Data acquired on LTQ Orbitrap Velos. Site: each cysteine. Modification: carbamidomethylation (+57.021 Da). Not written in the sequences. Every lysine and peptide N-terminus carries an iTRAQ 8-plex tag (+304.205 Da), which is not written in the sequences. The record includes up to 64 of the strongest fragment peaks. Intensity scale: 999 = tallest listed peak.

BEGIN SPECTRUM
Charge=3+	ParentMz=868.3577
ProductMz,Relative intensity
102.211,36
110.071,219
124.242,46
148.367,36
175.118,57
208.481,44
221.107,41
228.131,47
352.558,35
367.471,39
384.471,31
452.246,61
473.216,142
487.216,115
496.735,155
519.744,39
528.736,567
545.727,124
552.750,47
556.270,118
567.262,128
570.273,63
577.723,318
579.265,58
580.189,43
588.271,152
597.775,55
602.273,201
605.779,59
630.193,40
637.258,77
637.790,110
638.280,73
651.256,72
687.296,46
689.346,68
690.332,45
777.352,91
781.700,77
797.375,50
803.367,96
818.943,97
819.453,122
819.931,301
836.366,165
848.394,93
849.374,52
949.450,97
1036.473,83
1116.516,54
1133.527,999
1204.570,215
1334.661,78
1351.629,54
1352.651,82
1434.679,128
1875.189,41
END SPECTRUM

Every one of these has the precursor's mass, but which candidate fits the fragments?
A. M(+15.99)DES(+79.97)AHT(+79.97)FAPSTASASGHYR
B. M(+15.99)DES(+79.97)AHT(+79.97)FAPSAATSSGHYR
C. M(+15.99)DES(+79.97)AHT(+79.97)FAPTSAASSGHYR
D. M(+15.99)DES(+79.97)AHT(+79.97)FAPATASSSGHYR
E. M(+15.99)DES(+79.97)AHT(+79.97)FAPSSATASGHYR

A
The b and y ion matches total 11 for A, 8 for B, 9 for C, 7 for D and 9 for E.

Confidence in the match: 99%
Peak labels: 110.071 imm H, 175.118 y1, 452.246 b1, 487.216 b6-H3PO4^2, 567.262 b2, 577.723 b7-H3PO4^2, 602.273 y5-NH3, 651.256 b8-H3PO4^2, 690.332 y6, 777.352 y7, 836.366 b5-H3PO4, 848.394 y8, 949.450 y9, 1036.473 y10, 1116.516 y11-NH3, 1133.527 y11, 1204.570 y12, 1351.629 y13, 1352.651 y13 iso1, 1434.679 y14-H3PO4